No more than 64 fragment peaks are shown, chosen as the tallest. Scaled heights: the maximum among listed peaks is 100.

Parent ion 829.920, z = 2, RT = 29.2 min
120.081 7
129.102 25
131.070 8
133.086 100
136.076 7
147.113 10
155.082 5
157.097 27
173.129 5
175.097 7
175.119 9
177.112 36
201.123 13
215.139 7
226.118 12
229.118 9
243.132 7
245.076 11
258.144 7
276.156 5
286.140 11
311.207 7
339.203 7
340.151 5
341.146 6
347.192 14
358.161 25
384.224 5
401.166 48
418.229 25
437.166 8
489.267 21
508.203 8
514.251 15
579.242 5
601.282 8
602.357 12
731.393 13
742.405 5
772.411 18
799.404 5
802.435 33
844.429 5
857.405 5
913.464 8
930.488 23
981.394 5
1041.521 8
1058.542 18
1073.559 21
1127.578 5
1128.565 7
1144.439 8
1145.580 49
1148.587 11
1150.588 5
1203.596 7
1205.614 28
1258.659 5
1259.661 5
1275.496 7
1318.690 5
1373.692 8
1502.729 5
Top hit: (+43.01)-IEDLSQEAQLAAAEK - confident
Mods: carbamylation on the N-terminus
Chemical formula: C69H115N19O28
Calculated monoisotopic mass: 1657.8159 Da
Bonds covered: 11 of 14
From protein: Putative nascent polypeptide-associated complex subunit alpha-like protein (NACA4P, Q9BZK3)
Residues: 127-141
Neutral mass: 1657.825 Da
Order not shown by the fragments: E7-L10
Peak annotations: y11 (1145.580), b3 (401.166), b1 (157.097), a1 (129.102), internal EDL (358.161), y4 (418.229), y9 (930.488), y5 (489.267), y10 (1058.542), b4 (514.251), y3 (347.192), internal LS (201.123), b2 (286.140), internal ED (245.076), y1 (147.113), internal DL (229.118), y10-NH3 (1041.521), b5 (601.282), y13 (1373.692), y9-NH3 (913.464), a2 (258.144), internal EDL-H2O (340.151), y12 isotope (1259.661), y14 (1502.729), y12 (1258.659), y2 (276.156), internal AQLA (384.224), y11-H2O (1127.578), internal LS-CO (173.129)

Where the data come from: The sample material stems from Homo sapiens. Conditions of this sample: run type: fraction series; strain: HEK293; material: cells; fraction: 03. Digestion: trypsin. Fragmentation mode: HCD.